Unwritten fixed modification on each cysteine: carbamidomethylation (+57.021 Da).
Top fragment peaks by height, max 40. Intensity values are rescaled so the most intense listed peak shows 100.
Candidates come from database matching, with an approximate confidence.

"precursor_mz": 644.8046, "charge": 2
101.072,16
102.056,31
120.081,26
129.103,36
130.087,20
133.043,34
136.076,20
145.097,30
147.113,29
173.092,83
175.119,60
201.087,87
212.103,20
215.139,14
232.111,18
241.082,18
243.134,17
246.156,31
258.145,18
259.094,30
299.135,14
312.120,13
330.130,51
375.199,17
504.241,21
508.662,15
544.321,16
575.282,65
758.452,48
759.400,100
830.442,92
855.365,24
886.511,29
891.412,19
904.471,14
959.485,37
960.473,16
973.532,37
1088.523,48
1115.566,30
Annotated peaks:
mz,ion
175.12,y1
246.16,y2
375.20,y3
504.24,y4
575.28,y5
759.40,y7
830.44,y8
959.49,y9
1088.52,y10
201.09,b2
330.13,b3
312.12,b3-H2O
173.09,a2
241.08,int EE-H2O
259.09,int EE
102.06,immonium E
Likeliest peptide: AEEEALAAEEAR - 0.99
Formula: C52H85N15O23
Monoisotopic mass: 1287.5943 Da
Bonds covered: 9 of 11
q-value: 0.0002
Protein: FYVE-type domain-containing protein (Tb09.211.1950, Q38DV9)
Location: 153-164
Taxon: Trypanosoma brucei
Order not fixed by the main ion series: A1-E2, L6-A7

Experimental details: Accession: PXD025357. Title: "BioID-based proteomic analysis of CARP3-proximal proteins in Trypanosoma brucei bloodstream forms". Sample organism: Trypanosoma brucei. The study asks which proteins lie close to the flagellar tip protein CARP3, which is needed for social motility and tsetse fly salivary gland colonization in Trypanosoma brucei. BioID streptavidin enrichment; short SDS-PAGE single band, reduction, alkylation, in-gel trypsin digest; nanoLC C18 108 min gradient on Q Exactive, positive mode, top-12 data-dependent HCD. Sample details: material: cells; time: bloodstream form. Enzymatic digestion was performed using trypsin. The mass spectrometer used for acquisition was Q Exactive. The peak lists were processed by MaxQuant, which moves fragments of known charge to their 1+ m/z.